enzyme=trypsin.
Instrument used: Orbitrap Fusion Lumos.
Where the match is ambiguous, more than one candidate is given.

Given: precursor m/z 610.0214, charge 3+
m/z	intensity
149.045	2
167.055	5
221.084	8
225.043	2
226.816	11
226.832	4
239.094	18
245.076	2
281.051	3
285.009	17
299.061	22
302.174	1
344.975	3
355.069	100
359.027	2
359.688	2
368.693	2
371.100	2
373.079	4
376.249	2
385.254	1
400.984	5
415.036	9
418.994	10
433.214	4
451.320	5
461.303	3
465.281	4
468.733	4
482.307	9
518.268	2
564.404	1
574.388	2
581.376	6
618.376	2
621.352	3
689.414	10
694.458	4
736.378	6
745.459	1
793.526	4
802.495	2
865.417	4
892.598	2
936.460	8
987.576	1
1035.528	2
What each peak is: 482.307 is y4 | 936.460 is b7 | 581.376 is y5 | 736.378 is b5 | 865.417 is b6 | 694.458 is y6 | 793.526 is y7 | 465.281 is y4-17 | 621.352 is b4 | 376.249 is b1 | 1035.528 is b8 | 892.598 is y8 | 385.254 is y3
Peptide candidates:
1. (+304.21)-ASGTDEAVVLVPPIR (0.99)
Modified residues: a TMTpro tag on the N-terminus
Chemical formula: C75[13C]7H139N19[15N]2O25
Matched intensity: 17%
Bond coverage: 10 of 14
Measured neutral mass: 1827.042 Da
Residues the ladder does not order: S2-T4, P13-R15